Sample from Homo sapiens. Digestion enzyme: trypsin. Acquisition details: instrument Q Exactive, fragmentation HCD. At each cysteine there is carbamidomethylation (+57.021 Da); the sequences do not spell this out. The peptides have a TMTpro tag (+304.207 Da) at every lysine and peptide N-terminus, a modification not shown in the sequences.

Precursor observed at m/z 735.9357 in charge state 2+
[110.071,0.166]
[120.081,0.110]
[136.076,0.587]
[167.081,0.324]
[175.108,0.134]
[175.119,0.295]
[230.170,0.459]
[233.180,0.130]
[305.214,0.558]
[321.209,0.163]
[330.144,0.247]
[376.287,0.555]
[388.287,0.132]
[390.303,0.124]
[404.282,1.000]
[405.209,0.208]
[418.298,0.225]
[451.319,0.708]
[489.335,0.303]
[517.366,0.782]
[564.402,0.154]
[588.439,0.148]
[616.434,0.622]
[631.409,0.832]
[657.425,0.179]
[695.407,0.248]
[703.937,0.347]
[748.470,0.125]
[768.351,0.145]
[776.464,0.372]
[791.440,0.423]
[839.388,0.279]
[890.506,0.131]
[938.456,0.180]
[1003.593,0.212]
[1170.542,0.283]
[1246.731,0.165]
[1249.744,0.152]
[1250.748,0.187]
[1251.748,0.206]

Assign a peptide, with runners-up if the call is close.
#1 VLVCPM(+15.99)K (confidence 95%)

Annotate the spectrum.
y1 = 451.32, y3 = 695.41, b1 = 404.28, b2 = 517.37, b3 = 616.43, b4 = 776.46, y3-64 = 631.41, y4-64 = 791.44, y5-64 = 890.51, y6-64 = 1003.59, a1 = 376.29, a3 = 588.44, a4 = 748.47, parent-64(2+) = 703.94, intact tag = 305.21

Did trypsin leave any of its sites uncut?
There are none.

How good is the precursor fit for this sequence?
The m/z calculates to 735.9370, so the error is -1.8 ppm.